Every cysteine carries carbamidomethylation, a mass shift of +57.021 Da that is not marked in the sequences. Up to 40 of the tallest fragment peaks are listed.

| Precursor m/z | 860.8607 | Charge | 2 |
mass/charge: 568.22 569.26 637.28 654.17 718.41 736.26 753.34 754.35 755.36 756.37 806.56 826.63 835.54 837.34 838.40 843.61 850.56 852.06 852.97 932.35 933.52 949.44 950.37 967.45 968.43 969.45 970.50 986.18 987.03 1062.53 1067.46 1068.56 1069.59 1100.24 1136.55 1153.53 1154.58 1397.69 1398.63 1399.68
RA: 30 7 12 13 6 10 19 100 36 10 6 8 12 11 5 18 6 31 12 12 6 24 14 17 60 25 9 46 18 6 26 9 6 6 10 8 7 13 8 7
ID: CYSNEVTIWCTCK
Reliability: probable
Molecular formula: C72H109N19O24S3
Precursor error: +0.8 ppm
Matched intensity: 70%
Stretches of unproven order: C1-Y2, S3-E5, T7-I8, C10-K13
Explained peaks:
- 568.22: y4
- 569.26: y4 13C
- 637.28: b5-NH3
- 654.17: b5
- 736.26: b6-NH3 or y5-H2O
- 753.34: b6
- 754.35: y5
- 755.36: y5 13C
- 837.34: b7-NH3
- 838.40: b7-NH3 13C
- 852.06: precursor-H2O 2+
- 949.44: b8-H2O
- 967.45: b8
- 968.43: y7
- 969.45: y7 13C
- 1067.46: y8
- 1068.56: y8 13C
- 1136.55: b9-NH3
- 1153.53: b9
- 1154.58: b9 13C
- 1397.69: y11
- 1398.63: y11 13C

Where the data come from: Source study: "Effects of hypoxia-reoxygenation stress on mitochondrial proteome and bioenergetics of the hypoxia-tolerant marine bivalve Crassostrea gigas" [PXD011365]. The sample analysed here came from Magallana gigas. Sample details: material: gill mitochondria; extract: phosphoprotein-enriched mitochondrial proteins. The proteins underwent trypsin digestion. Fragment m/z values are accurate only to about 0.5.